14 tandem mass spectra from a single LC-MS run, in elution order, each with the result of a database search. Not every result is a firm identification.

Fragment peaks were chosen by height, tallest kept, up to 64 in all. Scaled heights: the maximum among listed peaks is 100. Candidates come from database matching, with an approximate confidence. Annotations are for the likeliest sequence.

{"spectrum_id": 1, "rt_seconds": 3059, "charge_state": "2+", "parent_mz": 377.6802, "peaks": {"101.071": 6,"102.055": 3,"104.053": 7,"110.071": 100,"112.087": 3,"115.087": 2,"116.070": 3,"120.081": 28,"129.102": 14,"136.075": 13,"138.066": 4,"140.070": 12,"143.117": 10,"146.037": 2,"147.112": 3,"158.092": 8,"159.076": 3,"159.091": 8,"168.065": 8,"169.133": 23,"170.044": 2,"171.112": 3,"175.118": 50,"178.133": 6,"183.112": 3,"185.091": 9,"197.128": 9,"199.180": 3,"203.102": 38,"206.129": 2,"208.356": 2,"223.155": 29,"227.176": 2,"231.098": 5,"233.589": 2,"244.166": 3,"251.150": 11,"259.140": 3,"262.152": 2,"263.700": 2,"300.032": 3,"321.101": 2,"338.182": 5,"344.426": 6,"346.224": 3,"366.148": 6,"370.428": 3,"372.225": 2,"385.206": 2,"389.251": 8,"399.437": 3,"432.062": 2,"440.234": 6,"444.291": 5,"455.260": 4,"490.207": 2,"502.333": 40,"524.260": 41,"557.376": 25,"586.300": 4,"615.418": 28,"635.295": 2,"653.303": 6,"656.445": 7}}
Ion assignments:
  175.118 y1 +R
  524.260 y4 +TTM[Oxidation]
  159.076 b2 +TG
  158.092 y1-NH3
  104.053 immonium M
  112.087 immonium R-NH3
Leading candidate: TGATTM[Oxidation]R as its M+1 isotope
Conf.: 0.75

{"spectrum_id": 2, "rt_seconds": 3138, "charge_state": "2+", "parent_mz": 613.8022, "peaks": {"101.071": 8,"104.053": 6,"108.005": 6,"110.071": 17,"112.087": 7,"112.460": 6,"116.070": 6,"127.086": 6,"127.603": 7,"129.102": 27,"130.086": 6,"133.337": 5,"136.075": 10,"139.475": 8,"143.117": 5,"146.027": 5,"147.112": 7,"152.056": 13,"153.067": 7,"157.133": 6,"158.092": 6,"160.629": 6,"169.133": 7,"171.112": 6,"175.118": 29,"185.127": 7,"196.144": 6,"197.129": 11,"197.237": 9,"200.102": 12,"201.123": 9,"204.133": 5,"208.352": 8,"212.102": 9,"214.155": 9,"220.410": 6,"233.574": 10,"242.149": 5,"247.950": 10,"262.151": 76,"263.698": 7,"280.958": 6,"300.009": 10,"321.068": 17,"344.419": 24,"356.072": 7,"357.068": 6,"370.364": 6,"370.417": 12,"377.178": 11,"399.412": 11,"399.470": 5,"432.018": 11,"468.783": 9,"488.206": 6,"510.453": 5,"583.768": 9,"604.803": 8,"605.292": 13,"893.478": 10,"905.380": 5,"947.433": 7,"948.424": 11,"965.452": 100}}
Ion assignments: no assignments
Leading candidate: no reliable match

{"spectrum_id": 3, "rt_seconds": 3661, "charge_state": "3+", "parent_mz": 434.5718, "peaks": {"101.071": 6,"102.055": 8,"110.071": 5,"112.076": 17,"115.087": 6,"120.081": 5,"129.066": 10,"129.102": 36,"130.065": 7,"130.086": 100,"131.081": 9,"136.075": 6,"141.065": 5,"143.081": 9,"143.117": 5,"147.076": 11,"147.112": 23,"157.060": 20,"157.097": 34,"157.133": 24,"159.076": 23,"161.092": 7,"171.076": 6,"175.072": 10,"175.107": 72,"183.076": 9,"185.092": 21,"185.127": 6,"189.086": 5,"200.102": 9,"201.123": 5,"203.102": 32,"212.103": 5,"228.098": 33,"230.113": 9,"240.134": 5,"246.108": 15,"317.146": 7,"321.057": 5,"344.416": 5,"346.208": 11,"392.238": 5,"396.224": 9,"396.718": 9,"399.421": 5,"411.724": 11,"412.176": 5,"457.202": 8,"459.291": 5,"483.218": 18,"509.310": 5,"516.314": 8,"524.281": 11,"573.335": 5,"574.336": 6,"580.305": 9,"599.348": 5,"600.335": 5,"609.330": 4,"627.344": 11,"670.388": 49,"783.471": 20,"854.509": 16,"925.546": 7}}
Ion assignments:
  147.112 y1 +K
  346.208 y3 +AQ
  459.291 y4 +L
  516.314 y5 +G
  599.348 y6 +T[Dehydrated]
  670.388 y7 +A
  783.471 y8 +I
  392.238 y8 2+
  854.509 y9 +A
  925.546 y10 +A
  203.102 b2 +TT
  129.102 y1-H2O
  130.086 y1-NH3
  185.092 b2-H2O
  175.107 a2
  115.087 AA-CO internal
  131.081 SA-CO internal
  141.065 T[Dehydrated]G internal
  143.081 AA internal
  147.076 SS-CO internal
  157.060 SS-H2O internal
  157.133 AI-CO internal
  159.076 SA internal
  161.092 TS-CO internal
  171.076 TS-H2O internal
  175.072 SS internal
  185.127 AI internal
  189.086 TS internal
  200.102 AQ internal
  212.103 AT[Dehydrated]G internal
  228.098 SSA-H2O internal
  230.113 SAA internal
  246.108 SSA internal
  317.146 SSAA internal
  101.071 immonium Q
Leading candidate: TTSSAAIAT[Dehydrated]GLAQK
Conf.: 0.90
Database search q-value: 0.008

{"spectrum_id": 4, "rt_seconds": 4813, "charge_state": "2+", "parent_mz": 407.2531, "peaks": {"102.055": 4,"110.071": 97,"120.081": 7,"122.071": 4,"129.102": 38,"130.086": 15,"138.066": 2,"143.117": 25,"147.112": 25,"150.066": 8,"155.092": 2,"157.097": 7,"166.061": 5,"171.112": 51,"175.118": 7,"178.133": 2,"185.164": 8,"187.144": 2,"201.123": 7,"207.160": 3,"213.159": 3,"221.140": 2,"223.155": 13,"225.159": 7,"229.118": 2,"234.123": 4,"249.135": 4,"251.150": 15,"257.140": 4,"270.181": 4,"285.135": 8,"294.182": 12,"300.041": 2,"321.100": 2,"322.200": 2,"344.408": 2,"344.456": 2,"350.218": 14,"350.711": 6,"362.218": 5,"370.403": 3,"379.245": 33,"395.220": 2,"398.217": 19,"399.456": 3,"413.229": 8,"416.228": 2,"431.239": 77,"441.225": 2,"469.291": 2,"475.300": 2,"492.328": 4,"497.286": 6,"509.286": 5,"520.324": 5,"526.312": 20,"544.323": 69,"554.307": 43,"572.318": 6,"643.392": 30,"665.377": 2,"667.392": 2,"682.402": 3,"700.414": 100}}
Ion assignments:
  147.112 y1 +K
  294.182 y2 +F
  431.239 y3 +H
  544.323 y4 +L
  643.392 y5 +V
  322.200 y5 2+
  700.414 y6 +G
  350.711 y6 2+
  171.112 b2 +LG
  270.181 b3 +V
  520.324 b5 +LH
  667.392 b6 +F
  129.102 y1-H2O
  130.086 y1-NH3
  413.229 y3-H2O
  526.312 y4-H2O
  143.117 a2
  492.328 a5
  157.097 GV internal
  185.164 VL-CO internal
  213.159 VL internal
  223.155 LH-CO internal
  251.150 LH internal
  257.140 HF-CO internal
  285.135 HF internal
  350.218 VLH internal
  398.217 LHF internal
  497.286 VLHF internal
  110.071 immonium H
  120.081 immonium F
Leading candidate: LGVLHFK
Conf.: 0.99
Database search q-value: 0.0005
Termini: one end was not made by the enzyme

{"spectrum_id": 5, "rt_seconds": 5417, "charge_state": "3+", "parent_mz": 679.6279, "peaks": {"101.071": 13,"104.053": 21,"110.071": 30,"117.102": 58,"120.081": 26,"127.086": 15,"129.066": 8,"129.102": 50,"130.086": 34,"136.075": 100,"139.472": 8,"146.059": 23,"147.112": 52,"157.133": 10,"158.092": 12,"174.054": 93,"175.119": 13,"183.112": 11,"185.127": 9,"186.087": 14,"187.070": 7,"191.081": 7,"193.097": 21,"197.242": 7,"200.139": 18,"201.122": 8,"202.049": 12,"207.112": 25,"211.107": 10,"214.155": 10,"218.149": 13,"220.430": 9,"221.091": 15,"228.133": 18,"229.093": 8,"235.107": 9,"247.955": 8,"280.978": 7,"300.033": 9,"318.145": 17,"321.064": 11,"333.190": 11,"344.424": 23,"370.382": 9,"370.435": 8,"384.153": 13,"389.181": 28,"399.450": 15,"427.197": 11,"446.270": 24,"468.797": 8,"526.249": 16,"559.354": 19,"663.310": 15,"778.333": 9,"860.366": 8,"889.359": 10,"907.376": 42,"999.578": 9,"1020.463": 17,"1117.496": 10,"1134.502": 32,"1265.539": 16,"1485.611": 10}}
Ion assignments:
  147.112 y1 +K
  526.249 y4 +SEY
  663.310 y5 +H
  778.333 y6 +D
  907.376 y7 +E
  1020.463 y8 +I
  1134.502 y9 +N
  1265.539 y10 +M
  860.366 y14 2+
  318.145 b2 +VW[Dioxidation]
  389.181 b3 +A
  129.102 y1-H2O
  130.086 y1-NH3
  211.107 y3-H2O 2+
  889.359 y7-H2O
  384.153 YGY internal
  104.053 immonium M
  110.071 immonium H
  136.075 immonium Y
Leading candidate: VW[Dioxidation]AYGYMNIEDHSEYK
Conf.: 0.90
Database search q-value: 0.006

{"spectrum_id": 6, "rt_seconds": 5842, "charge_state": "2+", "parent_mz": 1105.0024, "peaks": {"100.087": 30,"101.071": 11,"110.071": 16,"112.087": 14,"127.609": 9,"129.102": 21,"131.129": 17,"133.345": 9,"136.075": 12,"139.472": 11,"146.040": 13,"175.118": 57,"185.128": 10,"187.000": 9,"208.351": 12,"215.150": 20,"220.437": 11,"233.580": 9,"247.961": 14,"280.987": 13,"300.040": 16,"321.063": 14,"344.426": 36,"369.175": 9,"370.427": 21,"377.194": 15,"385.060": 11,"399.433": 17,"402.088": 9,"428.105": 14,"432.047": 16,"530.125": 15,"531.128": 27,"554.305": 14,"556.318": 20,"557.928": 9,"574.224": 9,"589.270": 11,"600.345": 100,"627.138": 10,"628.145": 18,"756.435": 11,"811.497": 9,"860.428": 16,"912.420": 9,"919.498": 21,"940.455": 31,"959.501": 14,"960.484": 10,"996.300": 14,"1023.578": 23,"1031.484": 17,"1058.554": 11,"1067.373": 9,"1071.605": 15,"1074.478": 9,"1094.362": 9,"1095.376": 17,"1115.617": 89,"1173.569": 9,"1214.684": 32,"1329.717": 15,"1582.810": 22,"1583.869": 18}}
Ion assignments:
  175.118 y1 +R
  600.345 y5
  756.435 y7 +GV
  919.498 y8 +Y
  1115.617 y10 +PV
  1214.684 y11 +V
  1329.717 y12 +D
  627.138 b5
  369.175 PGVD internal
  101.071 immonium Q
  112.087 immonium R-NH3
  136.075 immonium Y
Leading candidate: MAQENPGVDVPVYGVPINTR plus an iron(III) ion in place of three protons (+52.911 Da), site not determined
Conf.: 0.40

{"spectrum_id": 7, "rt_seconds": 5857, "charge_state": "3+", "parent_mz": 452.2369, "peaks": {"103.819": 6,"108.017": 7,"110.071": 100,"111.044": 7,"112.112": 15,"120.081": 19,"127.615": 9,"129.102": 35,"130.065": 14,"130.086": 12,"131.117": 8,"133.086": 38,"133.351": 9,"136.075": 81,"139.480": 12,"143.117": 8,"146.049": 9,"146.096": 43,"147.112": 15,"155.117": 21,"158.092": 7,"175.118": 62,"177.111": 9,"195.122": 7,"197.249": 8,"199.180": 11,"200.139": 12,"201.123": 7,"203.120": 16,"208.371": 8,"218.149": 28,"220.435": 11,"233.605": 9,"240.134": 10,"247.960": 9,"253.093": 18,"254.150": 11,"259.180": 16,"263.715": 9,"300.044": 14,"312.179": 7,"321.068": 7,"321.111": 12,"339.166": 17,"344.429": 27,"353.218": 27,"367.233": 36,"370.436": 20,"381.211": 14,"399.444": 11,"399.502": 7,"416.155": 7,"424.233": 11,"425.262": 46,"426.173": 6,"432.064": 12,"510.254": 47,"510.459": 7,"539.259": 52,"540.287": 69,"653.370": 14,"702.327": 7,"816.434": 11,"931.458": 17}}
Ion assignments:
  175.118 y1 +R
  312.179 y2 +H
  425.262 y3 +L
  540.287 y4 +D
  653.370 y5 +L
  816.434 y6 +Y
  931.458 y7 +D
  424.233 b3 +[Delta:H(2)C(2)]-LFH
  539.259 b4 +D
  702.327 b5 +Y
  158.092 y1-NH3
  112.112 a1
  259.180 a2
  253.093 HD internal
  416.155 HDY internal
  110.071 immonium H
  120.081 immonium F
  136.075 immonium Y
Leading candidate: [Delta:H(2)C(2)]-LFHDYLDLHR
Conf.: 0.85
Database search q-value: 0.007

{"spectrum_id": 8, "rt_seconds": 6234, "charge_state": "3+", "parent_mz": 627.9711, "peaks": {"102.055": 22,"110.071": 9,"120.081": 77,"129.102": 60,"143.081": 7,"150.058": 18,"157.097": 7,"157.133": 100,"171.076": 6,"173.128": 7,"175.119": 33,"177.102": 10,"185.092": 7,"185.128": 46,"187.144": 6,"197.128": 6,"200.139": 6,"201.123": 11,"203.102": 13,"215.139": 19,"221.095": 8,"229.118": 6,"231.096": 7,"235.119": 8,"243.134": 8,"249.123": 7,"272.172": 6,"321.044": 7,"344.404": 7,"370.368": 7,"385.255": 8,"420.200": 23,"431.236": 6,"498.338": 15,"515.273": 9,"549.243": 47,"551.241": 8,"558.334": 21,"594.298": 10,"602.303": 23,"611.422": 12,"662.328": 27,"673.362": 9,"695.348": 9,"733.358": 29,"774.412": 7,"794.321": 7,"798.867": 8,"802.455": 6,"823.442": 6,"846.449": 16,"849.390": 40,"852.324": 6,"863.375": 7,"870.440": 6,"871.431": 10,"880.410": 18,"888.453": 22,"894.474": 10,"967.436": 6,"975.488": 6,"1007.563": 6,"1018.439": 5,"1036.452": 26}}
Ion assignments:
  175.119 y1 +R
  420.200 y3 +NM
  549.243 y4 +E
  662.328 y5 +I
  733.358 y6 +A
  846.449 y7 +L
  975.488 y8 +E
  602.303 y10 2+ +DI
  798.867 y14 2+
  849.390 y15 2+ +T
  185.128 b2 +AL
  794.321 b8
  1036.452 b10 +IE
  1018.439 b10-H2O
  157.133 a2
  187.144 LT-CO internal
  197.128 LT-H2O internal
  201.123 DI-CO internal
  215.139 LT internal
  229.118 DI internal
  243.134 IE internal
  102.055 immonium E
Leading candidate: ALTEANGDIELAIENMR and a sodium ion in place of a proton (+21.982 Da), position not fixed by the fragments
Conf.: 0.90

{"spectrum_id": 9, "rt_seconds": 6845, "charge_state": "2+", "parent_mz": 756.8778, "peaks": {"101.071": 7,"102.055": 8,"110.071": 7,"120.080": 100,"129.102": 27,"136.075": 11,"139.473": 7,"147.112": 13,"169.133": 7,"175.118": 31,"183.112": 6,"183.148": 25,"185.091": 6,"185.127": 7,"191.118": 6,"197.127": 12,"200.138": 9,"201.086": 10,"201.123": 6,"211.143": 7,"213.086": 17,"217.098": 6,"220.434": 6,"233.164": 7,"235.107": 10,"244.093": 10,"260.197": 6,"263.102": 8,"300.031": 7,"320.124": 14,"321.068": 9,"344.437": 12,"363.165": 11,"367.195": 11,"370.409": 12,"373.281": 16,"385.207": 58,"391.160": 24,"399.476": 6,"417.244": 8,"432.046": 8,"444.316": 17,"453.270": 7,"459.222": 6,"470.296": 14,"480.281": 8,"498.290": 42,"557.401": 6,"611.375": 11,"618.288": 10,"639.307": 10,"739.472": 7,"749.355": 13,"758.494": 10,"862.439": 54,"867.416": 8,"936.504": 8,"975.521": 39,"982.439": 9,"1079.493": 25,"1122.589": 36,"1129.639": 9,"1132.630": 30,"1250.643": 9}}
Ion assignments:
  175.118 y1 +R
  417.244 y3 +LE
  749.355 y5 +NW[Dioxidation]
  862.439 y6 +I
  975.521 y7 +I
  1122.589 y8 +F
  1250.643 y10 +GA
  263.102 b2 +FD
  320.124 b3 +G
  391.160 b4 +A
  618.288 y4-NH3
  235.107 a2
  363.165 a4
  244.093 DGA internal
  102.055 immonium E
  120.080 immonium F
Leading candidate: FDGAFIINW[Dioxidation]LER
Conf.: 0.90
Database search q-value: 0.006

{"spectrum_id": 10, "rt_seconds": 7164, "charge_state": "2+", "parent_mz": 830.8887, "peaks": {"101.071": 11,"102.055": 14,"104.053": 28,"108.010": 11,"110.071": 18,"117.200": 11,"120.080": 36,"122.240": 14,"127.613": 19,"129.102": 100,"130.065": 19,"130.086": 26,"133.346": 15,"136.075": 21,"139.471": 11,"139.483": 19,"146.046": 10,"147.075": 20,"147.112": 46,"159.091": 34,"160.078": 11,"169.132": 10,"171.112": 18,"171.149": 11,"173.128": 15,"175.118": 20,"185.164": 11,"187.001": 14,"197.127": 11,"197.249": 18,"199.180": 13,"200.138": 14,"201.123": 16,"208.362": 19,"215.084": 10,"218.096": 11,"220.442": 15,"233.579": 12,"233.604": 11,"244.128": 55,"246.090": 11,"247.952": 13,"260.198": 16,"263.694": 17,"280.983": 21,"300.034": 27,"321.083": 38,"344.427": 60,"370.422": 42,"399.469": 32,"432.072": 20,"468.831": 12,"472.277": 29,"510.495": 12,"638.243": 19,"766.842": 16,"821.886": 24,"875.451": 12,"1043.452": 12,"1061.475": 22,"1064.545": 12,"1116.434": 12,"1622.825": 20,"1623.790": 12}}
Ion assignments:
  147.112 y1 +K
  260.198 y2 +L
  1061.475 y8
  171.112 b2 +IG
  1116.434 b10
  129.102 y1-H2O
  130.086 y1-NH3
  821.886 parent-H2O 2+
  104.053 immonium M
  120.080 immonium F
  159.091 immonium W
Leading candidate: IGNSLDEFMAWVLK, carrying a calcium ion in place of two protons (+37.947 Da) at an undetermined site
Conf.: 0.40

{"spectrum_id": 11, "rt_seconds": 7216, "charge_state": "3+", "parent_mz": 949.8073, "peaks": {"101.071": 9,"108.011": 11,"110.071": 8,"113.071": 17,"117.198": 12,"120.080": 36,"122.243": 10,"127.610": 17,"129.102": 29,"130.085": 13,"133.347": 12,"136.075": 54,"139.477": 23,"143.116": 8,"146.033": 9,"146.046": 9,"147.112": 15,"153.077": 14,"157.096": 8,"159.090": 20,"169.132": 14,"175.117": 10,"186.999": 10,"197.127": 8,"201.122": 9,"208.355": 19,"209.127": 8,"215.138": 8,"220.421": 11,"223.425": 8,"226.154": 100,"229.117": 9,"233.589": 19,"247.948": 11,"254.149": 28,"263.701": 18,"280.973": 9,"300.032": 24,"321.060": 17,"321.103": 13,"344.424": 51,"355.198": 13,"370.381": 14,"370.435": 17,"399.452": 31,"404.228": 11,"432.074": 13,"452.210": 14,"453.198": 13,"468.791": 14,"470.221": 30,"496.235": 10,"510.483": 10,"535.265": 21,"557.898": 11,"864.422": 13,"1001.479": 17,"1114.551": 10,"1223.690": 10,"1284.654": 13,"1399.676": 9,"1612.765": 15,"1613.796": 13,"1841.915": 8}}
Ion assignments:
  147.112 y1 +K
  404.228 y3 +AW
  535.265 y4 +M
  864.422 y7 +ITD
  1001.479 y8 +H
  1114.551 y9 +L
  1284.654 y11 +GL
  1399.676 y12 +D
  254.149 b2 +[Delta:H(2)C(2)]-NL
  355.198 b3 +T
  470.221 b4 +D
  129.102 y1-H2O
  130.085 y1-NH3
  452.210 b4-H2O
  453.198 b4-NH3
  113.071 a1
  226.154 a2
  157.096 GV internal
  197.127 LT-H2O internal
  201.122 DL-CO internal
  215.138 LT internal
  229.117 DL internal
  110.071 immonium H
  120.080 immonium F
  136.075 immonium Y
  159.090 immonium W
Leading candidate: [Delta:H(2)C(2)]-NLTDYGAFVDLGGVDGLLHITDMAWK
Conf.: 0.40

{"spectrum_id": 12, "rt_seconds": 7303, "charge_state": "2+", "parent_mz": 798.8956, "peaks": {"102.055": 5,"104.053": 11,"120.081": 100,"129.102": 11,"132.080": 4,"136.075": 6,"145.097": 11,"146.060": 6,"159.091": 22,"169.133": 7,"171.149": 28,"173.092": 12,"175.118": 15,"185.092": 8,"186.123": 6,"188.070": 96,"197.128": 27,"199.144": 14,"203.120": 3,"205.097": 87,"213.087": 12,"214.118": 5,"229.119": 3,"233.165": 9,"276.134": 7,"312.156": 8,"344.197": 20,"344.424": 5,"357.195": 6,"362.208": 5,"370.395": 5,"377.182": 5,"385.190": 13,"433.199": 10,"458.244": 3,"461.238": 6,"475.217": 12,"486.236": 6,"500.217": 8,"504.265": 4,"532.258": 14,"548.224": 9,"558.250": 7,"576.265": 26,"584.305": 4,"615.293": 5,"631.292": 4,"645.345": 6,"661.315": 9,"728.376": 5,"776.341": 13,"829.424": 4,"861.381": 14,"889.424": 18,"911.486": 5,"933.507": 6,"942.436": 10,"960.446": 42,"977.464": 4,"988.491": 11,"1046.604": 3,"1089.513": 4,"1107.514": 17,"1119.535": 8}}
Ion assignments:
  205.097 y1 +W
  276.134 y2 +A
  377.182 y3 +T
  213.087 b2 +DP
  312.156 b3 +V
  475.217 b4 +Y
  576.265 b5 +T
  861.381 b8 +PMG
  960.446 b9 +V
  1107.514 b10 +F
  558.250 b5-H2O
  942.436 b9-H2O
  1089.513 b10-H2O
  185.092 a2
  145.097 TA-CO internal
  169.133 PV-CO internal
  173.092 TA internal
  197.128 PV internal
  344.197 FIT-H2O internal
  362.208 FIT internal
  385.190 PMGV internal
  461.238 PVYT internal
  532.258 PMGVF internal
  645.345 PMGVFI internal
  104.053 immonium M
  120.081 immonium F
  136.075 immonium Y
  159.091 immonium W
Leading candidate: DPVYTPMGVFITAW
Conf.: 0.99
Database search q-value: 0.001
Termini: one end was not made by the enzyme

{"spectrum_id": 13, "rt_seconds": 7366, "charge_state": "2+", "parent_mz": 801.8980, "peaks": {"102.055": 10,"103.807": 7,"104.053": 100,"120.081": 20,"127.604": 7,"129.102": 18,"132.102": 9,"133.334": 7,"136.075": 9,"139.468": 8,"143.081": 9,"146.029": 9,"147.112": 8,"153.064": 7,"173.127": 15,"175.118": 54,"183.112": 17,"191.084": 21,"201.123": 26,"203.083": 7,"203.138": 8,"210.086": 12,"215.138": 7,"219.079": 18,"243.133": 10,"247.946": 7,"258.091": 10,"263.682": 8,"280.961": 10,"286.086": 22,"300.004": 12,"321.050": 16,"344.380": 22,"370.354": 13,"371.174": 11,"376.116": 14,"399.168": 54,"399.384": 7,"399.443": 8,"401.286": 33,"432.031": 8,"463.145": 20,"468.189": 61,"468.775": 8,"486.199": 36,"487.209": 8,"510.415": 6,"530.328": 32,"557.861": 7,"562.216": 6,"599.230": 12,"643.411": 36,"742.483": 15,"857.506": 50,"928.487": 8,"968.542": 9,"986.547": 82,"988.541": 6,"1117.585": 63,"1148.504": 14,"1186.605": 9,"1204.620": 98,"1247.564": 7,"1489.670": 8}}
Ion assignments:
  175.118 y1 +R
  401.286 y3 +IL
  530.328 y4 +E
  643.411 y5 +L
  742.483 y6 +V
  857.506 y7 +D
  986.547 y8 +E
  1117.585 y9 +M
  1204.620 y10 +S
  286.086 b3 +GD[Dehydrated]M
  399.168 b4 +L
  486.199 b5 +S
  968.542 y8-H2O
  1186.605 y10-H2O
  468.189 b5-H2O
  599.230 b6-H2O
  258.091 a3
  371.174 a4
  173.127 LS-CO internal
  183.112 LS-H2O internal
  191.084 SM-CO internal
  201.123 LS internal
  215.138 LE-CO internal
  219.079 SM internal
  243.133 LE internal
  376.116 MED internal
  463.145 SMED internal
  102.055 immonium E
  104.053 immonium M
Leading candidate: GD[Dehydrated]MLSMEDVLEILR
Conf.: 0.85
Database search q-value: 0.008

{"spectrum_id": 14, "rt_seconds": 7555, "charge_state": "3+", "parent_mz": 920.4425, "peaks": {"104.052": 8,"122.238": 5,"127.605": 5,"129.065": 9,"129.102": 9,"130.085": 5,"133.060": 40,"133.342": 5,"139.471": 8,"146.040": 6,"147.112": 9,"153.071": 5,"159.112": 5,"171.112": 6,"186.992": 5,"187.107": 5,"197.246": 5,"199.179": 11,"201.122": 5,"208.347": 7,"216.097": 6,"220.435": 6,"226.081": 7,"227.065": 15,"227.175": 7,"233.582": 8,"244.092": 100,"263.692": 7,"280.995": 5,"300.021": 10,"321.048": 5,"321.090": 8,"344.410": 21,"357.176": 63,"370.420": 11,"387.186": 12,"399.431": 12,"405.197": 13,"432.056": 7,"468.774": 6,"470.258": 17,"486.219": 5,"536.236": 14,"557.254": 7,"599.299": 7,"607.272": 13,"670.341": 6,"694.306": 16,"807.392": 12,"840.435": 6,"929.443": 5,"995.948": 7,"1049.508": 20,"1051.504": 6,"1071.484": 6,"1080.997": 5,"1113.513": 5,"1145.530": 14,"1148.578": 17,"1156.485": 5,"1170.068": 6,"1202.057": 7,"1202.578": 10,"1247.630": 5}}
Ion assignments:
  147.112 y1 +K
  405.197 y3 +EE
  536.236 y4 +M
  607.272 y5 +A
  694.306 y6 +S
  807.392 y7 +I
  1049.508 y9 +EL
  1148.578 y10 +V
  1247.630 y11 +V
  995.948 y18 2+
  1080.997 y20 2+ +AV
  1145.530 y21 2+ +E
  1202.057 y22 2+ +I
  244.092 b2 +DQ
  357.176 b3 +I
  470.258 b4 +I
  599.299 b5 +E
  670.341 b6 +A
  840.435 b8 +VA
  129.102 y1-H2O
  130.085 y1-NH3
  387.186 y3-H2O
  1170.068 y22-CH4SO 2+
  226.081 b2-H2O
  227.065 b2-NH3
  216.097 a2
  159.112 SV-CO internal
  171.112 AV internal
  187.107 SV internal
  199.179 II-CO internal
  201.122 IS internal
  227.175 II internal
  104.052 immonium M
Leading candidate: DQIIEAVAAMSVM[Oxidation]DVVELISAMEEK with a sodium ion in place of a proton (+21.982 Da); the site is not settled
Conf.: 0.45
Close rivals: DQIIEAVAAM[Oxidation]SVMDVVELISAMEEK and a sodium ion in place of a proton (+21.982 Da), position not fixed by the fragments [0.45]
Same sequence; the site is what is uncertain.

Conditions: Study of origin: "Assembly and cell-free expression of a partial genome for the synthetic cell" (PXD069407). A multicistronic plasmid carrying several genes relevant to a synthetic cell, forming a partial minimal genome, was expressed in the recombinant PURE cell-free system. Sample details: material: cell-free expression reaction (PURE system); time: 16 h at 37 °C; extract: tryptic digest. Proteolytic enzyme: trypsin. Mass spectrometer used: Q Exactive.